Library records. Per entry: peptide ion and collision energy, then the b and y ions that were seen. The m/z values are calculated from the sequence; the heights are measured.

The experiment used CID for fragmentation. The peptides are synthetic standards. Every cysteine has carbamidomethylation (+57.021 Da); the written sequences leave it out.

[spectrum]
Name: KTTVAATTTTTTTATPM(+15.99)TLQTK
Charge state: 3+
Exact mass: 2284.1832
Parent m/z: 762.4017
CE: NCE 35
M/Z;norm. int.;annotation
230.150;0.01;b2
245.155;0.01;y4^2+
248.160;0.05;y2
251.155;0.01;b5^2+
331.198;0.01;b3
369.197;0.02;y6^2+
376.219;0.10;y3
417.723;0.13;y7^2+
430.266;0.03;b4
438.245;0.01;b9^2+
468.247;0.05;y8^2+
489.303;0.03;y4
501.303;0.03;b5
503.766;0.01;y9^2+
554.289;0.03;y10^2+
572.340;0.14;b6
590.351;0.12;y5
604.813;0.06;y11^2+
640.341;0.15;b13^2+
655.337;0.05;y12^2+
673.388;0.10;b7
675.859;0.31;b14^2+
726.383;0.53;b15^2+
737.386;0.04;y6
756.385;0.01;y14^2+
774.436;0.03;b8
834.439;1.00;y7
848.427;0.04;b17^2+
857.432;0.05;y16^2+
875.483;0.05;b9
892.951;0.01;y17^2+
928.469;0.03;y18^2+
935.487;0.76;y8
976.531;0.05;b10
978.004;0.02;y19^2+
1006.524;0.36;y9
1019.522;0.23;b20^2+
1077.579;0.08;b11
1079.051;0.04;y21^2+
1107.571;0.11;y10
1178.626;0.05;b12
1208.619;0.05;y11
1279.674;0.04;b13
1309.667;0.01;y12
1350.711;0.04;b14
1451.759;0.05;b15

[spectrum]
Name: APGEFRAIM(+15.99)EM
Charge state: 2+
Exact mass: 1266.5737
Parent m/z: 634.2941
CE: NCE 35
M/Z;norm. int.;annotation
226.119;0.01;b3
279.101;0.11;y2
355.161;0.14;b4
365.188;0.01;b7^2+
383.683;0.01;y6^2+
421.730;0.02;b8^2+
426.136;0.29;y3
457.217;0.01;y7^2+
495.247;0.17;b9^2+
502.230;0.05;b5
539.220;0.04;y4
559.769;0.87;b10^2+
598.776;1.00;y10^2+
610.258;0.07;y5
658.331;0.12;b6
729.368;0.09;b7
766.359;0.13;y6
842.452;0.50;b8
913.427;0.29;y7
989.487;0.34;b9
1042.470;0.06;y8
1099.491;0.24;y9
1118.530;0.04;b10
1196.544;0.01;y10

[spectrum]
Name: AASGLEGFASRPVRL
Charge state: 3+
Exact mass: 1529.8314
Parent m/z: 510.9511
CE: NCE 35
M/Z;norm. int.;annotation
230.114;0.01;b3
242.666;0.01;y4^2+
287.135;0.01;b4
288.203;0.01;y2
320.716;0.01;y5^2+
364.232;0.01;y6^2+
387.271;0.01;y3
400.219;0.06;b5
473.285;0.02;y8^2+
484.324;0.08;y4
501.796;0.18;y9^2+
524.265;0.07;b11^2+
529.262;0.02;b6
566.317;0.24;y10^2+
572.791;0.01;b12^2+
586.283;0.01;b7
622.859;0.07;y11^2+
651.370;0.18;y12^2+
694.886;1.00;y13^2+
700.376;0.03;b14^2+
730.404;0.02;y14^2+
733.352;0.01;b8
798.494;0.01;y7
804.389;0.01;b9
891.421;0.01;b10
1047.522;0.01;b11

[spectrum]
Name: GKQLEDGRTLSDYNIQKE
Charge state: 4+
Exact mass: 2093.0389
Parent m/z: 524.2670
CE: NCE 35
M/Z;norm. int.;annotation
148.060;0.01;y1
186.124;0.01;b2
202.611;0.01;y3^2+
214.137;0.01;b4^2+
259.153;0.05;y4^2+
276.155;0.08;y2
278.658;0.04;b5^2+
314.182;0.01;b3
316.174;0.10;y5^2+
329.174;0.01;b9^3+
336.172;0.01;b6^2+
366.868;0.01;b10^3+
395.879;0.01;b11^3+
397.706;0.04;y6^2+
404.214;0.41;y3
427.266;0.01;b4
434.221;0.06;b12^3+
442.733;0.01;b8^2+
455.219;0.02;y7^2+
456.237;0.01;y11^3+
475.244;0.03;y12^3+
488.576;0.08;b13^3+
493.257;0.02;b9^2+
517.298;0.20;y4
549.799;0.12;b10^2+
555.277;0.10;y9^2+
556.309;0.02;b5
556.601;0.02;y14^3+
564.285;0.41;b15^3+
593.315;0.06;b11^2+
594.295;0.04;y15^3+
605.801;0.01;y10^2+
606.971;0.09;b16^3+
631.341;0.20;y5
636.981;0.01;y16^3+
649.669;0.18;b17^3+
650.828;0.89;b12^2+
671.336;0.03;b6
679.680;0.01;y17^3+
683.852;0.01;y11^2+
712.362;0.04;y12^2+
732.360;0.23;b13^2+
789.381;1.00;b14^2+
794.404;0.01;y6
834.397;0.01;y14^2+
845.923;0.06;b15^2+
884.458;0.01;b8
909.953;0.09;b16^2+
1098.590;0.01;b10

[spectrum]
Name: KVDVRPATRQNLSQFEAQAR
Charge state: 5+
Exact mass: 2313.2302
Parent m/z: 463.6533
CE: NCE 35
M/Z;norm. int.;annotation
172.102;0.01;b3^2+
175.119;0.01;y1
187.611;0.01;y3^2+
200.127;0.01;b5^3+
223.130;0.02;y4^2+
228.171;0.01;b2
232.478;0.01;b6^3+
246.156;0.03;y2
256.157;0.01;b7^3+
299.687;0.01;b5^2+
341.873;0.01;b9^3+
343.198;0.03;b3
348.214;0.01;b6^2+
361.185;0.04;y6^2+
374.215;0.09;y3
384.560;0.01;b10^3+
422.574;0.01;b11^3+
425.214;0.08;y7^2+
434.256;0.01;b8^2+
442.266;0.03;b4
445.252;0.33;y4
468.730;0.04;y8^2+
483.252;0.04;y12^3+
489.279;0.08;b13^3+
525.272;0.01;y9^2+
531.966;1.00;b14^3+
540.613;0.01;y14^3+
572.964;0.01;y15^3+
574.294;0.08;y5
580.988;0.24;b15^3+
598.367;0.01;b5
624.003;0.08;b16^3+
633.357;0.01;b11^2+
646.323;0.01;y11^2+
647.682;0.04;b17^3+
658.021;0.01;y17^3+
689.899;0.01;b12^2+
690.368;0.01;b18^3+
695.420;0.01;b6
696.363;0.01;y18^3+
721.363;0.01;y6
724.374;0.01;y12^2+
729.386;0.01;y19^3+
733.415;0.01;b13^2+
766.457;0.01;b7
774.898;0.01;y13^2+
797.445;0.01;b14^2+
810.416;0.01;y14^2+
849.421;0.01;y7
867.505;0.01;b8
935.500;0.01;b16^2+
936.453;0.01;y8
936.993;0.01;y16^2+
986.527;0.01;y17^2+
1070.567;0.01;b19^2+